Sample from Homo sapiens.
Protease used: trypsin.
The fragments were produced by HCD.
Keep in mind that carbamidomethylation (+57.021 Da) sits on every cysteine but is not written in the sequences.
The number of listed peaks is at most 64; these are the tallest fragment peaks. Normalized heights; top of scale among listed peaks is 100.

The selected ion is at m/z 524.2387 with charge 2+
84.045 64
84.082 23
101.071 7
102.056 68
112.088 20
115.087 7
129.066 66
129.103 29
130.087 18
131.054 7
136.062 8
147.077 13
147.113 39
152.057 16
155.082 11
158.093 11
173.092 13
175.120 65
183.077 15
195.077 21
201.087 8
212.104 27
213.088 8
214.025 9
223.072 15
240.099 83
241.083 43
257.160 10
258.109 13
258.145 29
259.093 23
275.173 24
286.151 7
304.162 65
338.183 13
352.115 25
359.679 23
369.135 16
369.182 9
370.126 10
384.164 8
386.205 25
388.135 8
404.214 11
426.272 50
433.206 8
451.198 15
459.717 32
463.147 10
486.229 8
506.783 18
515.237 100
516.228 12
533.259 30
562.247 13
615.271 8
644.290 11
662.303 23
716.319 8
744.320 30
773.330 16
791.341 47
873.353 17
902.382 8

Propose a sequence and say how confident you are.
{"EAEREEER": "almost certain"}

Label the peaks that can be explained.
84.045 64 immonium E-H2O
84.082 23 ?
101.071 7 ?
102.056 68 a1+
112.088 20 immonium R-NH3
115.087 7 ?
129.066 66 ?
129.103 29 ?
130.087 18 ?
131.054 7 ?
136.062 8 ?
147.077 13 ?
147.113 39 ?
152.057 16 ?
155.082 11 ?
158.093 11 y1-NH3+
173.092 13 a2+
175.120 65 y1+
183.077 15 b2-H2O+
195.077 21 ?
201.087 8 b2+
212.104 27 ?
213.088 8 ?
214.025 9 ?
223.072 15 ?
240.099 83 ?
241.083 43 ?
257.160 10 ?
258.109 13 ?
258.145 29 ?
259.093 23 ?
275.173 24 ?
286.151 7 y2-H2O+
304.162 65 y2+
338.183 13 ?
352.115 25 ?
359.679 23 y5++
369.135 16 ?
369.182 9 ?
370.126 10 int. EEE-H2O
384.164 8 ?
386.205 25 ?
388.135 8 int. EEE
404.214 11 ?
426.272 50 ?
433.206 8 y3+
451.198 15 y7-NH3++
459.717 32 y7++
463.147 10 ?
486.229 8 b4+
506.783 18 ?
515.237 100 p-H2O++
516.228 12 ?
533.259 30 ?
562.247 13 y4+
615.271 8 b5+
644.290 11 ?
662.303 23 ?
716.319 8 a6+
744.320 30 b6+
773.330 16 ?
791.341 47 ?
873.353 17 b7+
902.382 8 ?